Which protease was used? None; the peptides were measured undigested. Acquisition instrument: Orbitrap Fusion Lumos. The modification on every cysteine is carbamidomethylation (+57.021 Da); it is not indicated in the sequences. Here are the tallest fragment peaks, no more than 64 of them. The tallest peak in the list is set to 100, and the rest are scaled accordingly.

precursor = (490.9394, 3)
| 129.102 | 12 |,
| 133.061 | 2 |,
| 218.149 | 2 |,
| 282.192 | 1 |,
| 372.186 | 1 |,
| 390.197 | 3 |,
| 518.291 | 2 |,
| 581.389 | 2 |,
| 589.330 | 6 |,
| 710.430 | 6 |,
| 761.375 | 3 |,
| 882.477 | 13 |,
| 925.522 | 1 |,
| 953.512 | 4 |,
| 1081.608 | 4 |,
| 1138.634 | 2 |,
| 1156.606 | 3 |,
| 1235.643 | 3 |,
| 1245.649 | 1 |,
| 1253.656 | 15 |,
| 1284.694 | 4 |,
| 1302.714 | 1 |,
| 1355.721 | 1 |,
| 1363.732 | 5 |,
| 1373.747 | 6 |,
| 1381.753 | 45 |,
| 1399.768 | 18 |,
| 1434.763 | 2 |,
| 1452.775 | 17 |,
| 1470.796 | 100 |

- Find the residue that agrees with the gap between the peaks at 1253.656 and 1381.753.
  The difference is 128.097, which corresponds to lysine (K), residue mass 128.095.

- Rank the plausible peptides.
  PKRKAEGDAKGDKA
Estimated confidence: near certain, 99%

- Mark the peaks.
  218.149 is y2, 282.192 is b5-H2O²⁺, 372.186 is y4-H2O, 390.197 is y4, 518.291 is y5, 581.389 is b5, 589.330 is y6, 710.430 is b6, 761.375 is y8, 882.477 is b8, 925.522 is a9, 953.512 is b9, 1081.608 is b10, 1138.634 is b11, 1235.643 is b12-H2O, 1245.649 is y12, 1253.656 is b12, 1363.732 is b13-H2O, 1373.747 is y13, 1381.753 is b13, 1470.796 is parent

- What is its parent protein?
  Non-histone chromosomal protein HMG-17 (HMGN2, P05204, Homo sapiens), residues 2 to 15.

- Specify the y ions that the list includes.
  y2, y4, y5, y6, y8, y12 and y13.